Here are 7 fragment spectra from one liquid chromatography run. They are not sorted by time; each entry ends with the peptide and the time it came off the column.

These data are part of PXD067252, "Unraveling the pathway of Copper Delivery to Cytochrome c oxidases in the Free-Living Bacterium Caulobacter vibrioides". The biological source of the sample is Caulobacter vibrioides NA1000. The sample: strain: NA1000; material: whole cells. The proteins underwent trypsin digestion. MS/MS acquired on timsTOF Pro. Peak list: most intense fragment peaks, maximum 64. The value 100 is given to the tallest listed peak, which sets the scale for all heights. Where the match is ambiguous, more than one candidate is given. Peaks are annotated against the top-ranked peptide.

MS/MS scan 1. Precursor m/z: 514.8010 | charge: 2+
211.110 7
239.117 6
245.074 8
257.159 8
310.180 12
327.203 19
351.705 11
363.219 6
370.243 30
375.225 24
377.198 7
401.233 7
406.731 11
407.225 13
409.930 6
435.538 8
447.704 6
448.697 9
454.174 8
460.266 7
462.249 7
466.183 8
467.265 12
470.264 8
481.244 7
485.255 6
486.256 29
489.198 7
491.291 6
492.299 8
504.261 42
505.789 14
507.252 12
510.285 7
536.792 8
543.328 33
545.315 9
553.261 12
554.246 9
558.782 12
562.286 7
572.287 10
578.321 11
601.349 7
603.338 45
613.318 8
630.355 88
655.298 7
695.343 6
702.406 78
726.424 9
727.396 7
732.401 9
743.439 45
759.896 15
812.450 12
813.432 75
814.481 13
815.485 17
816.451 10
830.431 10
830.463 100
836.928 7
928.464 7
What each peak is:
  375.225 y3
  504.261 y4
  603.338 y5
  702.406 y6
  351.705 y6²⁺
  830.463 y7
  327.203 b3
  486.256 y4-H2O
  812.450 y7-H2O
  813.432 y7-NH3
  406.731 y7-H2O²⁺
  407.225 y7-NH3²⁺
  310.180 b3-NH3
Matches:
  VVQVVEDLK | 0.99
Elution time: 30.4 minutes

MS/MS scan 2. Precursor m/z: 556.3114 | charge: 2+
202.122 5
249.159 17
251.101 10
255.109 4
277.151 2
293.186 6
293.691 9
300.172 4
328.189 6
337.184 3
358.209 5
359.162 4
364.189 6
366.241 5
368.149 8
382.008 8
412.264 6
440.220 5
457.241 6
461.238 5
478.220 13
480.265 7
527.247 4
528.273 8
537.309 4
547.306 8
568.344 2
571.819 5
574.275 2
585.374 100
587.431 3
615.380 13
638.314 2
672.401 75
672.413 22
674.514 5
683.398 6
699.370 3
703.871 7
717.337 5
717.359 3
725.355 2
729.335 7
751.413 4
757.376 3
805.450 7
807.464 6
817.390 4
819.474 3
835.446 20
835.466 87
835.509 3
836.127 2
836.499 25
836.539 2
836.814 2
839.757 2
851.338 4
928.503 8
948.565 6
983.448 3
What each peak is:
  585.374 y5
  293.186 y5²⁺
  672.401 y6
  835.466 y7
  948.565 y8
  277.151 b2
  440.220 b3
  527.247 b4
  358.209 y3-NH3
  568.344 y5-NH3
  328.189 y6-NH3²⁺
  249.159 a2
  547.306 precursor-H2O²⁺
  251.101 YS internal
  364.189 LYS internal
  461.238 LYSP internal
Matches:
  YLYSPLLSR | 0.99
Elution time: 37.7 minutes

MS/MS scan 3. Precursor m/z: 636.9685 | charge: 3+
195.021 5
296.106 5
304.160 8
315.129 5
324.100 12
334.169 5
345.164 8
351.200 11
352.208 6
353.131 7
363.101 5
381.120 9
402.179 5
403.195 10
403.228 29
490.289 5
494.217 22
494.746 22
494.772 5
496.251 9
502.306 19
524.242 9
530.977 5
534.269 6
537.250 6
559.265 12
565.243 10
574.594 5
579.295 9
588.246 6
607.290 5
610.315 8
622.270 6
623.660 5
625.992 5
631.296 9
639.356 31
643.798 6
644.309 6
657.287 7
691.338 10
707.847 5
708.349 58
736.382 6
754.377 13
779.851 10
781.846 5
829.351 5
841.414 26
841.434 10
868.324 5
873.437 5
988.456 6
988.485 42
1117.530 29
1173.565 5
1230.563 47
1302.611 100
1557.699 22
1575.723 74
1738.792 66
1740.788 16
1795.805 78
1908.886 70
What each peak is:
  304.160 y2
  403.228 y3
  502.306 y4
  639.356 y5
  754.377 y6
  841.414 y7
  988.485 y8
  494.746 y8²⁺
  1117.530 y9
  559.265 y9²⁺
  1302.611 y11
  708.349 y12²⁺
  1575.723 y13
  1738.792 y14
  1795.805 y15
  607.290 b5
  736.382 y6-H2O
  1557.699 y13-H2O
  779.851 y13-NH3²⁺
  579.295 a5
  631.296 precursor-NH3³⁺
  1908.886 precursor
  296.106 YC[Carbamidomethyl]-CO internal
  315.129 ANE internal
  324.100 YC[Carbamidomethyl] internal
  381.120 GYC[Carbamidomethyl] internal
Matches:
  LGYC[Carbamidomethyl]LANEFSDHVVER | 0.99
Elution time: 36.2 minutes

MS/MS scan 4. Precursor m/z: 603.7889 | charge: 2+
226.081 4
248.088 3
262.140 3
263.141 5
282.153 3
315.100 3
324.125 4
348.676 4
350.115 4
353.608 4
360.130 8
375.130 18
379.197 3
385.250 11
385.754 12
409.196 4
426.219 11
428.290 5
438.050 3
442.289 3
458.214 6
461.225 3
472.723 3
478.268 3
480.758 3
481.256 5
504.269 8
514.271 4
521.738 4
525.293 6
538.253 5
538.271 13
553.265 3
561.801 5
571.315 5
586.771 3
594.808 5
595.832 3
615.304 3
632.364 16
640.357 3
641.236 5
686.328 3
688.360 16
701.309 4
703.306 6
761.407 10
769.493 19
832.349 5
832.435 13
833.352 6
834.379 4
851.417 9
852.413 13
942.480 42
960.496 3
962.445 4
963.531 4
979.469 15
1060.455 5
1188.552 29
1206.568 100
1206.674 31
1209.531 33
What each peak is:
  262.140 y2
  504.269 y4
  632.364 y5
  761.407 y6
  832.435 y7
  960.496 y8
  480.758 y8²⁺
  538.271 y9²⁺
  375.130 b3
  703.306 b6
  832.349 b7
  1060.455 b9
  942.480 y8-H2O
  521.738 b9-H2O²⁺
  1206.568 precursor
Matches:
  MDQAEKELDK | 0.99
Elution time: 15.8 minutes

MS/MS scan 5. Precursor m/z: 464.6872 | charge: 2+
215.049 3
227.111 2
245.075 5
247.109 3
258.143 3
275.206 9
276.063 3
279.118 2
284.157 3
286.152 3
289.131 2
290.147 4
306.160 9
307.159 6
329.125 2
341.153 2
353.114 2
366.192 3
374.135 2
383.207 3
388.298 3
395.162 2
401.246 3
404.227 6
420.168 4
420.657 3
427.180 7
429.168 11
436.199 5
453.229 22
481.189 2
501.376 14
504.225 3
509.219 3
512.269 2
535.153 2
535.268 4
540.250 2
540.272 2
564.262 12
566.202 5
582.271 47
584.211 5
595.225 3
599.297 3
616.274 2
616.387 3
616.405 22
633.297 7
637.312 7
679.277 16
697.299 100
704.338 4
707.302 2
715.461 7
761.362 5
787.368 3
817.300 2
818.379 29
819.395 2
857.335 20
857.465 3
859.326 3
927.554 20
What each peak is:
  306.160 y2
  453.229 y3
  582.271 y4
  697.299 y5
  857.335 y6
  429.168 y6²⁺
  289.131 y2-NH3
  436.199 y3-NH3
  564.262 y4-H2O
  420.168 y6-H2O²⁺
  420.657 y6-NH3²⁺
  276.063 C[Carbamidomethyl]D internal
  279.118 FM internal
Matches:
  AC[Carbamidomethyl]DEFMR | 0.99
Elution time: 22.0 minutes

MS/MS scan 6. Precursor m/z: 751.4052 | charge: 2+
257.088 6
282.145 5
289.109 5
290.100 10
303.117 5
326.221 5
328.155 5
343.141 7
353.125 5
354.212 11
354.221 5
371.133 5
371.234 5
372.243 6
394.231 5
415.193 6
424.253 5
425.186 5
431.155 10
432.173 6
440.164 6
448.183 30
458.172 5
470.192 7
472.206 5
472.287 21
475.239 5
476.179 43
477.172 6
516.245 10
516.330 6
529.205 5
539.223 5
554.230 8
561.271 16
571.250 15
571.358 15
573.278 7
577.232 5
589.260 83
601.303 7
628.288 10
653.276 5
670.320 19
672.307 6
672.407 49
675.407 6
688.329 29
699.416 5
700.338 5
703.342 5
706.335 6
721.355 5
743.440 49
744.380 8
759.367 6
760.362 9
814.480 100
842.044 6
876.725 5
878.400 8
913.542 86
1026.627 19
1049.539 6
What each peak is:
  371.234 y3
  472.287 y4
  571.358 y5
  672.407 y6
  743.440 y7
  814.480 y8
  913.542 y9
  1026.627 y10
  290.100 b3
  476.179 b4
  589.260 b5
  688.329 b6
  759.367 b7
  354.212 y3-NH3
  458.172 b4-H2O
  571.250 b5-H2O
  670.320 b6-H2O
  448.183 a4
Matches:
  SSDWIVAATVTPVR | 0.99
Elution time: 39.6 minutes

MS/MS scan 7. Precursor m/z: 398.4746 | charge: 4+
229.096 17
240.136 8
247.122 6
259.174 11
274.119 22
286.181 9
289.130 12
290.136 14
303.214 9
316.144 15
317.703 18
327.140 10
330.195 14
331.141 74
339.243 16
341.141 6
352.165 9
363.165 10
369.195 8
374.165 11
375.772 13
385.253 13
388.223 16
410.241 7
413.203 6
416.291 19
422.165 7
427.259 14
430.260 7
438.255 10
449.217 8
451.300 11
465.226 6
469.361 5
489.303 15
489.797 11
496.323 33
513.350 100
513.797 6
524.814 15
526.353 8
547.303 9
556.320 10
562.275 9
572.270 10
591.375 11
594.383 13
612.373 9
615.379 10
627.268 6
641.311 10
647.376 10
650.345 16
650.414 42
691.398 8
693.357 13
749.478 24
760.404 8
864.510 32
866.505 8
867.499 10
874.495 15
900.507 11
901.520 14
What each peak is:
  303.214 y2
  416.291 y3
  513.350 y4
  650.414 y5
  749.478 y6
  864.510 y7
  489.303 y8²⁺
  330.195 y12⁴⁺
  274.119 b2
  331.141 b3
  496.323 y4-NH3
  413.203 PSLD internal
  449.217 DVHP internal
Matches:
  LC[Carbamidomethyl]GVPSLDVHPLKR | 0.99
Elution time: 33.2 minutes